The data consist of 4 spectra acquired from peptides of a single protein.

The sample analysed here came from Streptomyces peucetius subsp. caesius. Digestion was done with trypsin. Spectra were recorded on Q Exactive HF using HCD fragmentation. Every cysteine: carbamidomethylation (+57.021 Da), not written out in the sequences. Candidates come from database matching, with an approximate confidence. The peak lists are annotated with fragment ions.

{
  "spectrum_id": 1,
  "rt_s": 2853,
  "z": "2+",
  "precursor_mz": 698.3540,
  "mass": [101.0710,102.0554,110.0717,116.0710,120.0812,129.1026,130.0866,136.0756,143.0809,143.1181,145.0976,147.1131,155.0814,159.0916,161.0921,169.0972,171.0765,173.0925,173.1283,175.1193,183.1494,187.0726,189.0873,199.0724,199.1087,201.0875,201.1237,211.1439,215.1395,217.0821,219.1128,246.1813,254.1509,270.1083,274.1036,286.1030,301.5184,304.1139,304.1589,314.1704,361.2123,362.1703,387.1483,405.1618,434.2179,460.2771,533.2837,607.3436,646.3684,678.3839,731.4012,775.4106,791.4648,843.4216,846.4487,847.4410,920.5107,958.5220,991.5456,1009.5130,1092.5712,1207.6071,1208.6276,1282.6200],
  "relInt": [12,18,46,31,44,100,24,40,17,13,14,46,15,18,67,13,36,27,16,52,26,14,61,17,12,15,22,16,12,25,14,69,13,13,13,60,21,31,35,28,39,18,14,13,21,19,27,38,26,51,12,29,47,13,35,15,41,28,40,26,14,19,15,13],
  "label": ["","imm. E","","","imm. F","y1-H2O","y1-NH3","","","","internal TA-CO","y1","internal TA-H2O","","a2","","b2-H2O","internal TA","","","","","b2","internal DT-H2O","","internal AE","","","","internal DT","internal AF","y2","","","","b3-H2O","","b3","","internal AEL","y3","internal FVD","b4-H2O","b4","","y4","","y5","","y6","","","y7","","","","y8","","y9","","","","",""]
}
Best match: TSDTAELAFVDVK, probability 99%

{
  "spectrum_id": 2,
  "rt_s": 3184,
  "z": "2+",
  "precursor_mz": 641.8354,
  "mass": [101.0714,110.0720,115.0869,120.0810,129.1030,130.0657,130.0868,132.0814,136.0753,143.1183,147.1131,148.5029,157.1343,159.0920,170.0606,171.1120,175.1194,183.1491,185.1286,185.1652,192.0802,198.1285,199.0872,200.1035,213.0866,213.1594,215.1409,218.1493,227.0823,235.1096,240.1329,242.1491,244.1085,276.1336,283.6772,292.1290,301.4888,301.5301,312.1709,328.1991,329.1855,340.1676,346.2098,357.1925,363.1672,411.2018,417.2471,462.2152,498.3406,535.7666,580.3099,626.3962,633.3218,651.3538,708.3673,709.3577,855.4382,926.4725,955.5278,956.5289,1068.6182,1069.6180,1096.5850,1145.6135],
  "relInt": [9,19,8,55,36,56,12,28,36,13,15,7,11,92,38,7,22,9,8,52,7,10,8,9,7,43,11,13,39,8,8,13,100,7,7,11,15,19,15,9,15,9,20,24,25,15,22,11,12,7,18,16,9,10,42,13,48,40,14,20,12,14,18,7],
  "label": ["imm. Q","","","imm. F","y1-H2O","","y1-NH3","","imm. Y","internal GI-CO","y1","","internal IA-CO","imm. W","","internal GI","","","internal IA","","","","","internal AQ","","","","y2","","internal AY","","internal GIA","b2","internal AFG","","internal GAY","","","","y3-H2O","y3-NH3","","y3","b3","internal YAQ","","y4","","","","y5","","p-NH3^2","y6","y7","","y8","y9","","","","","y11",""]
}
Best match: WGIAFGAYAQAK, probability 99%

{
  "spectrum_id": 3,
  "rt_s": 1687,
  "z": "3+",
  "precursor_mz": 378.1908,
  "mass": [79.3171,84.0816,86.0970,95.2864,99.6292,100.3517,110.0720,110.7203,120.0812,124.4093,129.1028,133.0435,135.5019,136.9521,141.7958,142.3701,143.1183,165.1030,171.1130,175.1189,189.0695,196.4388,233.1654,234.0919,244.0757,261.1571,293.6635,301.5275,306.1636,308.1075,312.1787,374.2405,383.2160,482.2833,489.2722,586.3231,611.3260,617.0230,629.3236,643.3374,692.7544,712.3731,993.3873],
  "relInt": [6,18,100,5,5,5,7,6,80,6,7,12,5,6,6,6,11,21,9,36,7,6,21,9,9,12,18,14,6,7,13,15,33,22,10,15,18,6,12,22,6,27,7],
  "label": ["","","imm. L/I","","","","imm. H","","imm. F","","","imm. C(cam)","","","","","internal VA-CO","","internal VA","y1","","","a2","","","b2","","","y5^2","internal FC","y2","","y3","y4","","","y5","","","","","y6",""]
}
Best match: LFCTEVAHR, probability 99%

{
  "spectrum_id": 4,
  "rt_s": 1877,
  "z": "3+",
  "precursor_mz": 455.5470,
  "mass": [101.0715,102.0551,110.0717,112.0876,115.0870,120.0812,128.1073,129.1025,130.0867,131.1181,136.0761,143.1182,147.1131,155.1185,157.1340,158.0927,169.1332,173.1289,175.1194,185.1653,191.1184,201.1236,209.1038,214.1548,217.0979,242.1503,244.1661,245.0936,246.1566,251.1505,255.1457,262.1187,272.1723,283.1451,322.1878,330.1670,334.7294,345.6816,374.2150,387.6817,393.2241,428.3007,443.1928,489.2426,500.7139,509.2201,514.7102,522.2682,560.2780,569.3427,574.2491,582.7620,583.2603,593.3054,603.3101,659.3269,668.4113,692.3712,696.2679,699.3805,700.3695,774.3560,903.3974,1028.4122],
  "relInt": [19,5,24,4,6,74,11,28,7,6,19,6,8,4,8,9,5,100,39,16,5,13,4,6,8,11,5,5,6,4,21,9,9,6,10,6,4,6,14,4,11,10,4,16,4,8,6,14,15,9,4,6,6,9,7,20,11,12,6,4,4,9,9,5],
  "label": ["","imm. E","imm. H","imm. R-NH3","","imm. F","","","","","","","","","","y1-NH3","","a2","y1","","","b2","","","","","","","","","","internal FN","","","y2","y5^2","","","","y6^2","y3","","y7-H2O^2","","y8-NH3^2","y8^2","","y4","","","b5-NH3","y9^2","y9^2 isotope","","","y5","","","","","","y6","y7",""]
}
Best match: TVFNEDHEAFR, probability 99%
Likely co-fragmented peptide: ALLHAGEIADQAR (3+, m/z 455.58): y2 246.1566, y3 374.2150, y4 489.2426, y5 560.2780, b7 692.3712

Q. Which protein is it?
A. Acyl-CoA dehydrogenase family protein (OGH68_12605, A0ABY6I8C4).

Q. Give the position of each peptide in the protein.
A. TVFNEDHEAFR (4-14), TSDTAELAFVDVK (212-224), WGIAFGAYAQAK (250-261), LFCTEVAHR (327-335).

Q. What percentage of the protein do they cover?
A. 45 of the 385 residues, or 12%.